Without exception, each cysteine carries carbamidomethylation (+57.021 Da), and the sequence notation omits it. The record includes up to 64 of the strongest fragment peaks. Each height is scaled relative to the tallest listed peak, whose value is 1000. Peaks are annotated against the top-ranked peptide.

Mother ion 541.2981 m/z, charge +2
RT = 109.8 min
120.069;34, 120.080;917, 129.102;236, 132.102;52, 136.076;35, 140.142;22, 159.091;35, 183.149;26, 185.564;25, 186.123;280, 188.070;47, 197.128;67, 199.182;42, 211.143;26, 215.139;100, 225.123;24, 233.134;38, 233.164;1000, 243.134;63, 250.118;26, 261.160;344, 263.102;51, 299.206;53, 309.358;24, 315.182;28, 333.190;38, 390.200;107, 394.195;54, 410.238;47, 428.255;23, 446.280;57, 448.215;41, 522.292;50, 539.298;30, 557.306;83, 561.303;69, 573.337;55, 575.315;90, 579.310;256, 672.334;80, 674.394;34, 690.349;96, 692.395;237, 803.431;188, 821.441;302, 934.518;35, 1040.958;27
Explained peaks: 233.16 (a2), 120.08 (immonium F), 261.16 (b2), 821.44 (y7), 186.12 (int GK), 579.31 (y5), 692.40 (y6), 803.43 (y7-H2O), 390.20 (b3), 215.14 (int LE-CO), 561.30 (y5-H2O), 243.13 (int LE), 394.20 (y3), 299.21 (int IGK), 132.10 (y1), 263.10 (int FD), 522.29 (y4), 448.22 (int GKFD), 333.19 (int GKF), 934.52 (y8), 674.39 (y6-H2O), 225.12 (int LE-H2O)
Peptide: FLEIGKFDL [0.99]
Theoretical neutral mass: 1080.5855 Da
Bond coverage: 7 of 8
Observed mass: 1080.582 Da
Peptide ends: one end was not made by the enzyme

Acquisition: Organism of origin: Cricetulus griseus. Digestion of the proteins employed trypsin. Measured on Orbitrap Eclipse (HCD).